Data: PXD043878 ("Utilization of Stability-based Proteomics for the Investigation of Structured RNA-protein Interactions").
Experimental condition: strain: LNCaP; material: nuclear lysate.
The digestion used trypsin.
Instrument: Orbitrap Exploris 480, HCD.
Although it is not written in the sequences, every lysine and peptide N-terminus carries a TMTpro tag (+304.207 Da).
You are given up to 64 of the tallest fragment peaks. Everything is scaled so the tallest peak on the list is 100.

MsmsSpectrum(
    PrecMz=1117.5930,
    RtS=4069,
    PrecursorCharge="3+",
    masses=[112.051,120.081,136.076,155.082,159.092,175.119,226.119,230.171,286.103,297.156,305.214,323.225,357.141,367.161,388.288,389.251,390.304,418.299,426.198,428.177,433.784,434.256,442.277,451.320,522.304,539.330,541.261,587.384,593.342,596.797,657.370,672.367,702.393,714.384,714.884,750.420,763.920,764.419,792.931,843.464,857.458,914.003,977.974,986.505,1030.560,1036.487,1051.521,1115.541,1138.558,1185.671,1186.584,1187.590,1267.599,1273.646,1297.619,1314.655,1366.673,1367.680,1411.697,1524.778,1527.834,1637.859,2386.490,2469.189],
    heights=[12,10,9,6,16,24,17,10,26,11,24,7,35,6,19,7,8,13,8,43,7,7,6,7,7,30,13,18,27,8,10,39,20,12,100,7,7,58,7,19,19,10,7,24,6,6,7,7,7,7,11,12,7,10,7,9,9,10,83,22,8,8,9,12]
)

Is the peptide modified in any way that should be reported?
The answer is no.

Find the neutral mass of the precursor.
The neutral mass is 3349.757 Da, from (m/z − 1.00728) × 3.

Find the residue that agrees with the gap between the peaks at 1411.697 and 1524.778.
The distance between the peaks is 113.081, which fits the residue mass of leucine or isoleucine (L/I), 113.084.

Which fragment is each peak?
175.12 [y1 +R] | 389.25 [y3 +TL] | 672.37 [y6 +PGE] | 986.51 [y8 +WQ] | 1115.54 [y9 +E] | 1186.58 [y10 +A] | 1314.66 [y11 +Q] | 1411.70 [y12 +P] | 1524.78 [y13 +L] | 1637.86 [y14 +I] | 434.26 [b1 +E] | 433.78 [b2²⁺ +K] | 1185.67 [b5 +FGD] | 593.34 [b5²⁺] | 657.37 [b6²⁺ +Q] | 714.88 [b7²⁺ +D] | 1527.83 [b8 +V] | 764.42 [b8²⁺] | 857.46 [b9²⁺ +W] | 914.00 [b10²⁺ +I] | 1297.62 [y11-NH3] | 155.08 [int. PG] | 226.12 [int. PQ] | 297.16 [int. PQA] | 426.20 [int. PQAE] | 120.08 [F immonium] | 159.09 [W immonium] | 305.21 [intact tag] | 1187.59 [y10 iso1]

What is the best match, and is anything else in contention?
EKFGDQDVWILPQAEWQPGETLR [99%]

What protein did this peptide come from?
Large ribosomal subunit protein mL46 (MRPL46, Q9H2W6), residues 163 to 185.

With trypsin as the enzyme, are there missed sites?
1 missed, following K2.